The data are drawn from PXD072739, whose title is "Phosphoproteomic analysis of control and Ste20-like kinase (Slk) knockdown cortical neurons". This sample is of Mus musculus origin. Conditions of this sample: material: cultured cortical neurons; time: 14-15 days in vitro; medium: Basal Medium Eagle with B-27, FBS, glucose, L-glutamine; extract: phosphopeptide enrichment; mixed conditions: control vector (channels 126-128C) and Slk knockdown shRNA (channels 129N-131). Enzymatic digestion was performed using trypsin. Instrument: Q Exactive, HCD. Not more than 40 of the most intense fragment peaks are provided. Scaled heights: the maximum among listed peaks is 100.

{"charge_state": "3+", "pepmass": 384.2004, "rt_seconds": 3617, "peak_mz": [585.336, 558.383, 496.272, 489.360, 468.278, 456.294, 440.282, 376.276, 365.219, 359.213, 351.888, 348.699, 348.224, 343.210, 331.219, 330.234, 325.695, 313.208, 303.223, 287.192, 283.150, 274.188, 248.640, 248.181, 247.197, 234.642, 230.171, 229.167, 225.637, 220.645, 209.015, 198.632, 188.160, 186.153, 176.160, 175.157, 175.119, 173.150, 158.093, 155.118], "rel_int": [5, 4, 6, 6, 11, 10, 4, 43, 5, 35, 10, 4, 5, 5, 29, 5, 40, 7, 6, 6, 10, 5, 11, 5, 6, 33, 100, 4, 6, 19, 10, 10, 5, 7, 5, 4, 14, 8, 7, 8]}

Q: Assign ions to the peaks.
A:
  175.119 y1 +R
  274.188 y2 +V
  331.219 b1 +[TMT6plex]-T
  468.278 b2 +H
  234.642 b2^2
  158.093 y1-17
  343.210 y3-98
  456.294 y4-98
  585.336 y5-98
  225.637 b2-18^2
  303.223 a1
  440.282 a2
  230.171 whole tag

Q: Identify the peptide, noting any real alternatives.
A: [TMT6plex]-THEIS[Phospho]VR
How sure: 0.99
Next best: none

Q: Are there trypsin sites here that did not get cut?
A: Zero missed sites.

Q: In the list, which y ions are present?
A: y1 and y2.